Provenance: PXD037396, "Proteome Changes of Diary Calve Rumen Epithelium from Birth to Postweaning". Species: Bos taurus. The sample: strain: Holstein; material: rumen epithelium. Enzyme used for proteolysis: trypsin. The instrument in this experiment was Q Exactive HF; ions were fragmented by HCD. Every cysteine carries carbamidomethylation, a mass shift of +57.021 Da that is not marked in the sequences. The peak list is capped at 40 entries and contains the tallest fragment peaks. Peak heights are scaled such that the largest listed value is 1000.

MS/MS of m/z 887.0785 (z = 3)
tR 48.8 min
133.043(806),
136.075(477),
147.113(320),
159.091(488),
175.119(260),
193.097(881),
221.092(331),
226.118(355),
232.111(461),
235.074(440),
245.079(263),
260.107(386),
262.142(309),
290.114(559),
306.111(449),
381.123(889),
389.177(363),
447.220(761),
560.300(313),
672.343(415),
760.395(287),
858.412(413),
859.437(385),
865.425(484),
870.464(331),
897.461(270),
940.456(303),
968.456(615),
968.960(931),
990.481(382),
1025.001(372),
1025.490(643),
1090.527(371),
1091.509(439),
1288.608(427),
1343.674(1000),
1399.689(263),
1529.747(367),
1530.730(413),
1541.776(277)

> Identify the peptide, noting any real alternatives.
1) GYCVMLGYWGEPQKTEEAIGQDK 0.99

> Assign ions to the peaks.
133.043 → C(cam) immonium
136.075 → Y immonium
147.113 → y(1)
159.091 → W immonium
193.097 → a(2)
221.092 → b(2)
226.118 → int. PQ
232.111 → int. CV-CO
260.107 → int. CV
262.142 → y(2)
381.123 → b(3)
447.220 → y(4)
560.300 → y(5)
672.343 → y(12)^2
760.395 → y(7)
858.412 → y(15)^2
968.456 → y(17)^2
968.960 → y(17)^2 isotope
990.481 → y(9)
1025.001 → y(18)^2
1090.527 → y(19)^2
1343.674 → y(12)
1529.747 → y(14)

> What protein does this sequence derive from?
Medium-chain acyl-CoA ligase ACSF2, mitochondrial (ACSF2, Q17QJ1), residues 465 to 487.

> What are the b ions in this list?
b2 and b3.

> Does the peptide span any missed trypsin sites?
Yes, 1: after K14.

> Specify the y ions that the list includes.
y1, y2, y4, y5, y7, y9, y12, y14, y15, y17, y18 and y19.